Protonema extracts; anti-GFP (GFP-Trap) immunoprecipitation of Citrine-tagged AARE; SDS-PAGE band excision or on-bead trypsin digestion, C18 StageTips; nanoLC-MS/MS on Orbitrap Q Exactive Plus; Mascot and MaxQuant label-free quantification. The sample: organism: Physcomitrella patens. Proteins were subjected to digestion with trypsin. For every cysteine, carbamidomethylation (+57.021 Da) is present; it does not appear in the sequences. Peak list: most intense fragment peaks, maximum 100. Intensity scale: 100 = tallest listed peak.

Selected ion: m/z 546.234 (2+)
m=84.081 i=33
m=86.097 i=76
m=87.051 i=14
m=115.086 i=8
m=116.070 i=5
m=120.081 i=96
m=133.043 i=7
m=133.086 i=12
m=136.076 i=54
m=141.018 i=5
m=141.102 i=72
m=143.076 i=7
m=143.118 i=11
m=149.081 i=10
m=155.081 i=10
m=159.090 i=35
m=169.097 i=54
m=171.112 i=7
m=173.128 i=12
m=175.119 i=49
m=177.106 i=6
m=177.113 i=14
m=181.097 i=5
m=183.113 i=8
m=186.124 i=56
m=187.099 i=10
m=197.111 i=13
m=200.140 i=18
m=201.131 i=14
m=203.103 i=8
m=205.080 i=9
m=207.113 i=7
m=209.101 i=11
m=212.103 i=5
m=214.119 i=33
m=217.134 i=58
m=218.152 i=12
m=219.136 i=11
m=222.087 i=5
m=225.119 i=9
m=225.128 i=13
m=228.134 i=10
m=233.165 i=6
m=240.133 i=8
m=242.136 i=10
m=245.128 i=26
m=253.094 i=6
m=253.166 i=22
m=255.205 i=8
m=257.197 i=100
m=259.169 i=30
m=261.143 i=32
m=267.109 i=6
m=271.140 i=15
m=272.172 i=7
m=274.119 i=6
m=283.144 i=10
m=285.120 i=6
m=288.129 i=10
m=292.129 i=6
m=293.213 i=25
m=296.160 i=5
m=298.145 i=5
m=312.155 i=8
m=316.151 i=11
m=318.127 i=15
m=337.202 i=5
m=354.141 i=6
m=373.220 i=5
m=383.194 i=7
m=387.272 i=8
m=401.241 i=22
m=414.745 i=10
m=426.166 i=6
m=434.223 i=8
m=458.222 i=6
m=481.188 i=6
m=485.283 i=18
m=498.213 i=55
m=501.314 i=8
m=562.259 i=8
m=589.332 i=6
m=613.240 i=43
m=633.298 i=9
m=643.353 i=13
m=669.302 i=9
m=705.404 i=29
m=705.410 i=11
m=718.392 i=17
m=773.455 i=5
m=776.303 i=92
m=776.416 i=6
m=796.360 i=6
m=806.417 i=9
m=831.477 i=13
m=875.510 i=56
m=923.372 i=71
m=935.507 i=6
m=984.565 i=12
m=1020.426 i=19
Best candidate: APFYDYCR, very strong, 99%
Modified residues: only the fixed ones; Calculated monoisotopic mass: 1090.4542 Da; Matched intensity: 33%; Backbone bonds with an ion: 6 of 7; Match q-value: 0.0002; Stretches of unproven order: Y6-C7
Peak labels: 175.119 (y1 +R), 498.213 (y3 +YC), 613.240 (y4 +D), 776.303 (y5 +Y), 923.372 (y6 +F), 1020.426 (y7 +P), 169.097 (b2 +AP), 318.127 (y2-NH3), 481.188 (y3-NH3), 141.102 (a2), 426.166 (internal-FYD), 120.081 (F immonium), 133.043 (C(cam) immonium), 136.076 (Y immonium)